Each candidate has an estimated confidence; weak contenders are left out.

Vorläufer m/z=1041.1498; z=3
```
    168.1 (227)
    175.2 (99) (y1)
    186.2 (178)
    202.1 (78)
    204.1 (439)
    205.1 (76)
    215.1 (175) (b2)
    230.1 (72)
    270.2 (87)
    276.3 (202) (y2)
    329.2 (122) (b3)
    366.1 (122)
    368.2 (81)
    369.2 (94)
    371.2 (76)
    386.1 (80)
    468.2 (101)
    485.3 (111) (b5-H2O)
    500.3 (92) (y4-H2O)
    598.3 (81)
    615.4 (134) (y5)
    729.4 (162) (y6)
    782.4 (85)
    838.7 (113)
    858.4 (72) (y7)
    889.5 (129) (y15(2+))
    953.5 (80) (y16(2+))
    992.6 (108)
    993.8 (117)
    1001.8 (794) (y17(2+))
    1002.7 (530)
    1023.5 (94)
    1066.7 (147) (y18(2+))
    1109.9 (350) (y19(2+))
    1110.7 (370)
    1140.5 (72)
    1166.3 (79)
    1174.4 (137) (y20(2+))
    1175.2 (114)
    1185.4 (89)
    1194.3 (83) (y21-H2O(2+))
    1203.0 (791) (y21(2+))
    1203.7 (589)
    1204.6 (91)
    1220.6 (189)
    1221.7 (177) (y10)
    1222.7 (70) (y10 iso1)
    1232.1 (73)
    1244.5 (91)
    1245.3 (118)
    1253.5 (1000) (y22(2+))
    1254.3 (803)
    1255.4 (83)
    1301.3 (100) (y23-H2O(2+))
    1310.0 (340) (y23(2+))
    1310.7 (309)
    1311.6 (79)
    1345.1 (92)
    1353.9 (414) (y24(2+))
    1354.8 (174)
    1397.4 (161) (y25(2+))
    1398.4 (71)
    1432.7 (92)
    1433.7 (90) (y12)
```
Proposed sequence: VDNSSLTGESEPQTRSPDFTN[Deamidated]ENPLETR (medium) / VDNSSLTGESEPQ[Deamidated]TRSPDFTNENPLETR (very low)
Source protein: Sodium/potassium-transporting ATPase subunit alpha-1 (Atp1a1, Q8VDN2); Protein positions: 213-240; Measured neutral mass: 3120.428 Da

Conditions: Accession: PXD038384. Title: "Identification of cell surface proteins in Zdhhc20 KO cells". This one is from Mus musculus. Sample details: material: pancreatic cancer cells; genotype: wild type (parental); extract: cell surface biotinylation enrichment. Protease for the digest: trypsin. Spectra were acquired by HCD fragmentation; the instrument was Orbitrap Fusion Lumos. Fragments were measured at unit resolution, so match them within 0.5 m/z.